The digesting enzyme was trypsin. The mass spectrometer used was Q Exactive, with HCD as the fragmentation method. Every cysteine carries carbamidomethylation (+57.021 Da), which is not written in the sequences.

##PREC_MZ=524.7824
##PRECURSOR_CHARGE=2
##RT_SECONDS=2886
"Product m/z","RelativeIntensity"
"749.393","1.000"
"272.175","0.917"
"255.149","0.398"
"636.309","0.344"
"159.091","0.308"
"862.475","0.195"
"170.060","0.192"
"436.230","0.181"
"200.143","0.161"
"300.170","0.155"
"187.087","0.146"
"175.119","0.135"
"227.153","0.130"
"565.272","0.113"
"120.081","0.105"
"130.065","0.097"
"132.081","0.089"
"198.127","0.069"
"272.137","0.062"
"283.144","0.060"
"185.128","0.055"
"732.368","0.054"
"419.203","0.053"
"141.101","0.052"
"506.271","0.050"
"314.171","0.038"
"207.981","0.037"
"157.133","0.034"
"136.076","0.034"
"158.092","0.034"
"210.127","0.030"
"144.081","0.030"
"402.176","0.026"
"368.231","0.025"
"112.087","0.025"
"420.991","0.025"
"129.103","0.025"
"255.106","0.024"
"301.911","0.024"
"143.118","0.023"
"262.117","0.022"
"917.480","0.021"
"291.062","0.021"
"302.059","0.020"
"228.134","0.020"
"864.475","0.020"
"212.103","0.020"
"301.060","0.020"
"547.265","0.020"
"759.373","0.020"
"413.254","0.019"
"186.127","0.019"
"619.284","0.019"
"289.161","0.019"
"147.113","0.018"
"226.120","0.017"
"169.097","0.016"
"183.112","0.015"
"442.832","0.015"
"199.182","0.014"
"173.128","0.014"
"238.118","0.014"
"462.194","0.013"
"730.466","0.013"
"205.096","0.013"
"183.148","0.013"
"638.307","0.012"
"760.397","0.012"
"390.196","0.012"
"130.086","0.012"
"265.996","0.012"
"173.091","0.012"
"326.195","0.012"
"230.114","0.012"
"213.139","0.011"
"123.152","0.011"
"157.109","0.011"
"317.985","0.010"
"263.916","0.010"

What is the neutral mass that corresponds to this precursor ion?
Neutral mass = 2 × (m/z − 1.00728) = 1047.550 Da.

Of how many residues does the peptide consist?
8 residues.

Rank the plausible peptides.
WILAEFNR
Assignment confidence: 99%
Runners-up: none

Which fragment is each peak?
112.087 → imm R-NH3
120.081 → imm F
157.109 → y1-H2O
157.133 → internal LA-CO
158.092 → y1-NH3
159.091 → imm W
175.119 → y1
185.128 → internal LA
262.117 → internal FN
272.137 → y2-NH3
272.175 → a2
289.161 → y2
300.170 → b2
314.171 → internal LAE
413.254 → b3
419.203 → y3-NH3
436.230 → y3
462.194 → internal AEFN
547.265 → y4-H2O
565.272 → y4
619.284 → y5-NH3
636.309 → y5
732.368 → y6-NH3
749.393 → y6
760.397 → b6
862.475 → y7

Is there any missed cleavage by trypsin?
None were missed.

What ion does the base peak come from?
m/z 749.393 is identified as y6, representing the last 6 residues (LAEFNR), charge 1+.

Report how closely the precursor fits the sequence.
The expected m/z is 524.7824, making the error +0.1 ppm.

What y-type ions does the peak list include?
y1, y2, y3, y4, y5, y6 and y7.